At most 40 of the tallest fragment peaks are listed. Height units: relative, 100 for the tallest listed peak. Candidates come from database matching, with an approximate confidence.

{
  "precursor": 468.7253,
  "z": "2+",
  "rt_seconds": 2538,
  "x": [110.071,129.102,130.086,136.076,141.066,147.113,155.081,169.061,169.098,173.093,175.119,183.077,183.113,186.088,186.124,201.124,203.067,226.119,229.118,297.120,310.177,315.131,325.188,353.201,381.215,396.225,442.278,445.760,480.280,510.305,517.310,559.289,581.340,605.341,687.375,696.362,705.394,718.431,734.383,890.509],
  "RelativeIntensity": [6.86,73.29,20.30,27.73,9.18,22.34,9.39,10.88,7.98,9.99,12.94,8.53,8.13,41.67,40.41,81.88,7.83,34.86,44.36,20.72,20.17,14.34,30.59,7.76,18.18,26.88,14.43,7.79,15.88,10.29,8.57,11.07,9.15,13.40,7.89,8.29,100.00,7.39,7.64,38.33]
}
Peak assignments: 136.076: imm Y, 442.278: y4, 605.341: y5, 175.119: y1, 203.067: b2, 734.383: y6
Candidate sequences:
#1 SDEYGPIR (0.90)
Molecular formula: C40H61N11O15; Bond coverage: 4 of 7; From protein: Putative cytochrome P450 132 (cyp132, P9WPN3); Observed mass: 935.436 Da; Residues whose order the peaks leave open: S1-D2, G5-I7

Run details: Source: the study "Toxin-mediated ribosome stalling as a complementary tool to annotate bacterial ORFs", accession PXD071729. The sample was sourced from Mycobacterium tuberculosis H37Rv. Peptides were generated by digestion with trypsin. The instrument used was Orbitrap Eclipse.